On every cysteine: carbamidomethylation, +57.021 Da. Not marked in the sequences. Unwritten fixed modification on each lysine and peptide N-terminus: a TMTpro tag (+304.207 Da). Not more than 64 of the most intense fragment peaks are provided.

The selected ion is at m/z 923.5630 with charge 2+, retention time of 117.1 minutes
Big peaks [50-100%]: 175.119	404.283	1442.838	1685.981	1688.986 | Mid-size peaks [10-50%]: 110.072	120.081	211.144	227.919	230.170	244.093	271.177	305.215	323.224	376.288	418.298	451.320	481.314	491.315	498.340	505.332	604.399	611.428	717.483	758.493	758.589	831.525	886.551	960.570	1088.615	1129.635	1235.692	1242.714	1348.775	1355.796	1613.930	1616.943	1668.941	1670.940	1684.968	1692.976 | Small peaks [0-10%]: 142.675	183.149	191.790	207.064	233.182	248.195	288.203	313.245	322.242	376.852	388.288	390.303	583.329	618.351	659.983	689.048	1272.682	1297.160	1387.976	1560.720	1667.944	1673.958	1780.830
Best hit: VSLLNEQFLPLIR
Match probability: 99%
Formula: C80[13C]7H145N19[15N]2O22
Theoretical neutral mass: 1845.1049 Da
Precursor mass error: +3.6 ppm
Cleavages seen: 11 of 12
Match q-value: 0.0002
Protein match: HEAT repeat-containing protein 1 (HEATR1, Q9H583)
Order taken from the database: P10-L11
Fragment matches:
  1442.838 y12
  404.283 b1
  175.119 y1
  305.215 intact tag
  498.340 y4
  491.315 b2
  376.288 a1
  886.551 y7
  604.399 b3
  717.483 b4
  1129.635 y9
  1235.692 b8
  831.525 b5
  120.081 F immonium
  1242.714 y10
  481.314 y4-NH3
  960.570 b6
  1355.796 y11
  244.093 internal-NE
  1348.775 b9
  211.144 internal-LP
  611.428 y5
  271.177 y2-NH3
  758.493 y6
  183.149 internal-LP-CO
  288.203 y2

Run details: Conditions of this sample: organism: Homo sapiens; influenza A virus; strain: A549; material: cells; fraction: F14. Proteins were subjected to digestion with trypsin. Spectra were acquired by HCD fragmentation.